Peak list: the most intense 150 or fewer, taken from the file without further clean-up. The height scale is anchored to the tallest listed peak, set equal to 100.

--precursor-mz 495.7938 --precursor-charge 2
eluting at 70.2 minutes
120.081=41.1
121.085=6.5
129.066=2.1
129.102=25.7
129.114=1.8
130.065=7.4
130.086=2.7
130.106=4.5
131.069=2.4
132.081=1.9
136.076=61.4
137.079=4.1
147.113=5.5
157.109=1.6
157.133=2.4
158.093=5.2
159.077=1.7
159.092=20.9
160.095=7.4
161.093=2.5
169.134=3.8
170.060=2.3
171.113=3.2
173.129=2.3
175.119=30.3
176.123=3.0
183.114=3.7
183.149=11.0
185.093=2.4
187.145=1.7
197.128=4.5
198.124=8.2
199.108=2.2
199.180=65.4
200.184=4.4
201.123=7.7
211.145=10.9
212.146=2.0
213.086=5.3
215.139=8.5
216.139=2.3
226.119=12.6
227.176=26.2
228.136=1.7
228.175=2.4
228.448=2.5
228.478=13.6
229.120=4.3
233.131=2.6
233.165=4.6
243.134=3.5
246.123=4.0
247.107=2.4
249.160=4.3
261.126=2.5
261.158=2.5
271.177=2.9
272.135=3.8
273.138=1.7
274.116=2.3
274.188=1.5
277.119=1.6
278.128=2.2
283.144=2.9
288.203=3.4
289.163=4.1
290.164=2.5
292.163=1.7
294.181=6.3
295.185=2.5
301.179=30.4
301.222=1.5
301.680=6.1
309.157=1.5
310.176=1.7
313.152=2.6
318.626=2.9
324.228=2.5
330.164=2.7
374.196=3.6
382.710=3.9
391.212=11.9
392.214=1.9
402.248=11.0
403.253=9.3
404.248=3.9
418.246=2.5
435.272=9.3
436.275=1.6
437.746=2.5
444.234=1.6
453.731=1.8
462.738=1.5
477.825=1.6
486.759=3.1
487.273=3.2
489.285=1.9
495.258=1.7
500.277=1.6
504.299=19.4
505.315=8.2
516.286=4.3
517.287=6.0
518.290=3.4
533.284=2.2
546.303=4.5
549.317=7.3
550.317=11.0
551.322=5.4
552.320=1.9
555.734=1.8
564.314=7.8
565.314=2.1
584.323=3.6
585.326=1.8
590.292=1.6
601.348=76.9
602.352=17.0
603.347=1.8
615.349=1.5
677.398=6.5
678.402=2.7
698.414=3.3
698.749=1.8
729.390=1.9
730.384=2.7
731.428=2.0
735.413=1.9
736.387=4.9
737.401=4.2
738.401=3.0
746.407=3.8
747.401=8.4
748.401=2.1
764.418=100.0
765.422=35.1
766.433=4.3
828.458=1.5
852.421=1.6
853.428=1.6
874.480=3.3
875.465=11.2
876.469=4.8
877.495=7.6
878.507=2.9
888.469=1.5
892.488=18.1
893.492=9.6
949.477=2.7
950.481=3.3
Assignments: imm R 129.114; imm Y 136.076; imm Y isotope 137.079; y1-H2O 157.109; y1-NH3 158.093; y1 175.119; y1 isotope 176.123; int. PL-CO 183.149; a2 199.180; a2 isotope 200.184; int. PL 211.145; int. PL isotope 212.146; b2 227.176; int. YP-CO 233.131; int. YP 261.126; y2 278.128; y5^2 301.179; y5^2 isotope 301.680; int. PLL 324.228; y6-NH3^2 374.196; y6^2 382.710; y3 391.212; y3 isotope 392.214; y4 504.299; y5-NH3 584.323; y5-NH3 isotope 585.326; y5 601.348; y5 isotope 602.352; y6 764.418; y6 isotope 765.422; y7 877.495
Match: LIYPLLCR - 0.99
Mods: none | Formula: C47H79N11O10S | Monoisotopic mass: 989.5732 Da | Precursor mass error: -0.2 ppm | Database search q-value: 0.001 | From protein: S1 RNA-binding domain-containing protein 1 (SRBD1, Q8N5C6) | Residues: 496-503 | Precursor neutral mass: 989.573 Da | Stretches of unproven order: none

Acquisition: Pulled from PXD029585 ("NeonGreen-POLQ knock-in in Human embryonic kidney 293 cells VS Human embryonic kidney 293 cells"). The sample originates from Homo sapiens. The digestion used trypsin. Note that the data were acquired on Orbitrap Exploris 480 with HCD fragmentation.